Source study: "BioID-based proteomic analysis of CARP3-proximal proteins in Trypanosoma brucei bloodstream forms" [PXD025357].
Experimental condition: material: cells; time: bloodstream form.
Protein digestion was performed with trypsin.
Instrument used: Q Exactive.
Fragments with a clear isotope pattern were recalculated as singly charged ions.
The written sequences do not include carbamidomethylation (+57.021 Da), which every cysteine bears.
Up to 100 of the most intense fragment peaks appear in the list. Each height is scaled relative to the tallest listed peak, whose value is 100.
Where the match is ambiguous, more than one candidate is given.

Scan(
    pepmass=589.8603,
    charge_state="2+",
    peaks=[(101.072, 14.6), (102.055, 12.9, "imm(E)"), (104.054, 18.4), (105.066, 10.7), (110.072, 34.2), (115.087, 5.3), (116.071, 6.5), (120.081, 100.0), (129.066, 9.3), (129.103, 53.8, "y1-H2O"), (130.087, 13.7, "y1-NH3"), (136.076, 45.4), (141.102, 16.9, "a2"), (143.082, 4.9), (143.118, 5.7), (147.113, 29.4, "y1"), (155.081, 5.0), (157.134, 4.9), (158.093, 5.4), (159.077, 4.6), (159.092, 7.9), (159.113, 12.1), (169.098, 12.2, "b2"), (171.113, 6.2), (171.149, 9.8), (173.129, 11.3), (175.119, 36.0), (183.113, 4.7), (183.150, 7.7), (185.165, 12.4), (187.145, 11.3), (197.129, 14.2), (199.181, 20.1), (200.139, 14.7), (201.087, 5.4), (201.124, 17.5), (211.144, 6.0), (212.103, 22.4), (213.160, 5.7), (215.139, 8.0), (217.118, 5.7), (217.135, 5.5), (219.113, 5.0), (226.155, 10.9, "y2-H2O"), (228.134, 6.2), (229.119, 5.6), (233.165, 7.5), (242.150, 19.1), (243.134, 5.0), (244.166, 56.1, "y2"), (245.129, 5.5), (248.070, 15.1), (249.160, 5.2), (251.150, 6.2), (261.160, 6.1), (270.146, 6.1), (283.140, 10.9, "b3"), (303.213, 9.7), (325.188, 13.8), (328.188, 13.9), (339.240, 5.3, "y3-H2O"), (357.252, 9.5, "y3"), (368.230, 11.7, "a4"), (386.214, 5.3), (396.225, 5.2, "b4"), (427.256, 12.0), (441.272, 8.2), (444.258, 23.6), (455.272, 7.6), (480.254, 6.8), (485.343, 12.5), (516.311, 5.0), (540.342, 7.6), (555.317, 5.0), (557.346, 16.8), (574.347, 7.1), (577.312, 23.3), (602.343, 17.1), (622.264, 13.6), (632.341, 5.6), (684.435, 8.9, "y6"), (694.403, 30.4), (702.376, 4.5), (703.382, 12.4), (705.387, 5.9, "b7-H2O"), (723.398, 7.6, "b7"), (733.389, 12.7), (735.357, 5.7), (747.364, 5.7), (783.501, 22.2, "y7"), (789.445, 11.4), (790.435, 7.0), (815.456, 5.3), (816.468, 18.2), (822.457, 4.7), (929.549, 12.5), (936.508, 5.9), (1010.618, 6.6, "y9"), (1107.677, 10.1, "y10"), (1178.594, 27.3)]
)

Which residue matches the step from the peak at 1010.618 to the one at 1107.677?
A gap of 97.059 fits proline (P), residue mass 97.053.

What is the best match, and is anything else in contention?
#1 APNIVEVVIPK | 99%